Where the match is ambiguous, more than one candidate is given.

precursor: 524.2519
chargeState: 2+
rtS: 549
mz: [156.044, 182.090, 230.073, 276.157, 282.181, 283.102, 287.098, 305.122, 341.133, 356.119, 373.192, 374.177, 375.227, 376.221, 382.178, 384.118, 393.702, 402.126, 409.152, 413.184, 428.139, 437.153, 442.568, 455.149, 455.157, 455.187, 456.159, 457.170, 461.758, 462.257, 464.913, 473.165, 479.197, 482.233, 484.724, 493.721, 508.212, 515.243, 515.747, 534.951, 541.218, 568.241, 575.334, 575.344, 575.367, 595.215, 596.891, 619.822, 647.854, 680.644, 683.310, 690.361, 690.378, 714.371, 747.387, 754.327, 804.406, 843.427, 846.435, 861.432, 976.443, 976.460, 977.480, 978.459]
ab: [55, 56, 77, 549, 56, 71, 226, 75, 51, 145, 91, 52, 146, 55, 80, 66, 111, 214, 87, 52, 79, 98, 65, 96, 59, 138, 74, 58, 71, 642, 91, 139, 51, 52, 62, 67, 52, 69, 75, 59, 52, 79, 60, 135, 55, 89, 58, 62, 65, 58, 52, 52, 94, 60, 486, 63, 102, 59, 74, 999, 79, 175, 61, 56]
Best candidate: ADGGGDISVKE
Est. probability: 0.99
PTMs: none; Calculated mass: 1046.4880 Da; Error: +1.2 ppm; Share of listed intensity explained: 57%; Bond coverage: 9 of 10; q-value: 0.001; Protein match: Troponin C, skeletal muscle (Tnnc2, P20801); Residues: 29-39; Species: Mus musculus; Residues the ladder does not order: K10-E11
Peak labels: 276.157 is y2, 283.102 is b4-H2O, 287.098 is int DGGG, 375.227 is y3, 393.702 is y8-H2O++, 455.149 is b6-H2O, 462.257 is y4, 473.165 is b6, 515.243 is prec-H2O++, 515.747 is prec-NH3++, 568.241 is b7-H2O, 575.344 is y5, 690.361 is y6, 747.387 is y7, 754.327 is b9-H2O, 804.406 is y8, 843.427 is y9-H2O, 861.432 is y9, 976.460 is y10

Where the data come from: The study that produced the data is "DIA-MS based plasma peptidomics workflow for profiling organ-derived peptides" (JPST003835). The specimen is from Mus musculus. Conditions of this sample: material: muscle; extract: endogenous peptide extract. Digestion enzyme: none used. Mass spectrometer: timsTOF HT.